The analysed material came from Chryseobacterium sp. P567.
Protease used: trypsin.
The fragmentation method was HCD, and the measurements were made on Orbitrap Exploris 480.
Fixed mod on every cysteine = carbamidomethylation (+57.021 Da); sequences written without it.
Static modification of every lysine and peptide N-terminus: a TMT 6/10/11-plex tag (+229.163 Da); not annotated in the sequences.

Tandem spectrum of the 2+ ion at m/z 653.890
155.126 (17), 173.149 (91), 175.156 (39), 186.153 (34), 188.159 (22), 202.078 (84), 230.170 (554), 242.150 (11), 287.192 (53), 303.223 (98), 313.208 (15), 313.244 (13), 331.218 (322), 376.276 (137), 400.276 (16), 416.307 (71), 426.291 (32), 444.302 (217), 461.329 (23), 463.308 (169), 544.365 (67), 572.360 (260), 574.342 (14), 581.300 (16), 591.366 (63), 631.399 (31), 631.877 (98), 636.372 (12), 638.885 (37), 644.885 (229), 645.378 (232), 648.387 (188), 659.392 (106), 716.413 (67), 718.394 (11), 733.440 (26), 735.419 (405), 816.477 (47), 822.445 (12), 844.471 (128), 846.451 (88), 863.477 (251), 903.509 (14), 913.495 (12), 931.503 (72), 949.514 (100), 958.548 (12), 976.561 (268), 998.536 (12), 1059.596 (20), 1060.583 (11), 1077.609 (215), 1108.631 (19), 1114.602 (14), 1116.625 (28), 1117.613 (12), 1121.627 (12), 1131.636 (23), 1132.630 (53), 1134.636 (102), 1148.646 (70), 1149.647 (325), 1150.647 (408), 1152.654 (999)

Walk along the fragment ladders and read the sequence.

Converting the precursor at m/z 653.890 (2+) to neutral mass gives 1305.765 Da.

Take water plus a proton (19.018) as the start and read the y series from the C-terminus:
y1 376.276: +357.258 = K(+229.16)
y2 463.308: +87.032 = S
y3 591.366: +128.058 = Q
y4 648.387: +57.021 = G
y5 735.419: +87.032 = S
y6 863.477: +128.058 = Q
y7 976.561: +113.084 = L/I
Difference between MH+ and the last y ion: 330.21 = T with the terminal +229.16

b ions, from the N-terminus, starting at a proton (1.007):
b1 331.218: +330.211 = T with the terminal +229.16
b2 444.302: +113.084 = L/I
b3 572.360: +128.058 = Q
b4 659.392: +87.032 = S
b5 716.413: +57.021 = G
b6 844.471: +128.058 = Q
b7 931.503: +87.032 = S
From the final b ion to the whole peptide (MH+ minus water): 357.26 = K(+229.16)

Peptide match TLQSGQSK; calc. mass 1305.766 Da. The ladders do not distinguish L from I.

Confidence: 0.99
Peak labels: 230.170 intact tag | 735.419 y5 | 331.218 b1 | 976.561 y7 | 572.360 b3 | 863.477 y6 | 645.378 parent-NH3^2 | 644.885 parent-H2O^2 | 444.302 b2 | 648.387 y4 | 463.308 y2 | 376.276 y1 | 844.471 b6 | 659.392 b4 | 303.223 a1 | 846.451 y6-NH3 | 931.503 b7 | 416.307 a2 | 716.413 b5 | 544.365 a3 | 591.366 y3 | 816.477 a6 | 426.291 b2-H2O | 631.399 a4 | 903.509 a7 | 574.342 y3-NH3 | 958.548 y7-H2O | 913.495 b7-H2O | 242.150 int. LQ | 718.394 y5-NH3